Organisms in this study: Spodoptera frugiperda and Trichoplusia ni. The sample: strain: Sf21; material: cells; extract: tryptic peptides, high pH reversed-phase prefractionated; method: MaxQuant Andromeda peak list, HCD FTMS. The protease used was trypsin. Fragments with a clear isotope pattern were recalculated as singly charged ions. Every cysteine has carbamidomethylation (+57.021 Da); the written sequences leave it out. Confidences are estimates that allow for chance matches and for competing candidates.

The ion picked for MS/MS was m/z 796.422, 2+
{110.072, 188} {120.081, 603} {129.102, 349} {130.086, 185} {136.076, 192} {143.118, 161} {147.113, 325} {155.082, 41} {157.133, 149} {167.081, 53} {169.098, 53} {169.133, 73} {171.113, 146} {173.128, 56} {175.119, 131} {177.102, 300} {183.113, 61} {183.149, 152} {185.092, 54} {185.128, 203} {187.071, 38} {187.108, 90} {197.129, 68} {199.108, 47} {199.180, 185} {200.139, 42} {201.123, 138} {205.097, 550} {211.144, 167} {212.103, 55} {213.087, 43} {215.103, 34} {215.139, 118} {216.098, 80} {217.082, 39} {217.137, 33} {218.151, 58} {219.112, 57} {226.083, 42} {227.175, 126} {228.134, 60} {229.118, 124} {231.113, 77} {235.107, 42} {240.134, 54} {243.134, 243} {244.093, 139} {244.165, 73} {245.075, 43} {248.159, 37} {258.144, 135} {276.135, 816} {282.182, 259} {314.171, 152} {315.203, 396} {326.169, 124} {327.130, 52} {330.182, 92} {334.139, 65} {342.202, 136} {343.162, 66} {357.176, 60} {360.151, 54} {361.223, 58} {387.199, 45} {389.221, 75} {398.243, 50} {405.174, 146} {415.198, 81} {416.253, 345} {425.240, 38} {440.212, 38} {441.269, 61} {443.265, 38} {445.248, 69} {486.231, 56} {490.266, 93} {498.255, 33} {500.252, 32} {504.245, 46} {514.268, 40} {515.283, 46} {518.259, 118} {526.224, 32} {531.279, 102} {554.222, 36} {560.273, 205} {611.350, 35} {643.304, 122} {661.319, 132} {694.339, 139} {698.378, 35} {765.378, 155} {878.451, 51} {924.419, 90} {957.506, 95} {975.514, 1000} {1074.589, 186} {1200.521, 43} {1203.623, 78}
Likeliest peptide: GFALEVPLAYDTPAK
Probability correct: 99%
Could also be: -
Mods: none | Explained intensity: 72% | Cleavages seen: 13 of 14
Assignments:
147.113  y1
218.151  y2
315.203  y3
416.253  y4
531.279  y5
694.339  y6
765.378  y7
878.451  y8
975.514  y9
1074.589  y10
1203.623  y11
205.097  b2
276.135  b3
389.221  b4
518.259  b5
129.102  y1-H2O
130.086  y1-NH3
200.139  y2-H2O
201.123  y2-NH3
398.243  y4-H2O
957.506  y9-H2O
500.252  b5-H2O
177.102  a2
361.223  a4
490.266  a5
157.133  int AL-CO
169.098  int PA
169.133  int VP-CO
171.113  int TP-CO
183.149  int PL-CO
185.128  int AL
197.129  int VP
199.108  int TP
211.144  int PL
215.139  int LE-CO
217.082  int DT
219.112  int FA
229.118  int EV
235.107  int AY
243.134  int LE
282.182  int PLA
314.171  int ALE
326.169  int EVP
342.202  int LEV
445.248  int PLAY
560.273  int PLAYD
661.319  int PLAYDT
120.081  immonium F
136.076  immonium Y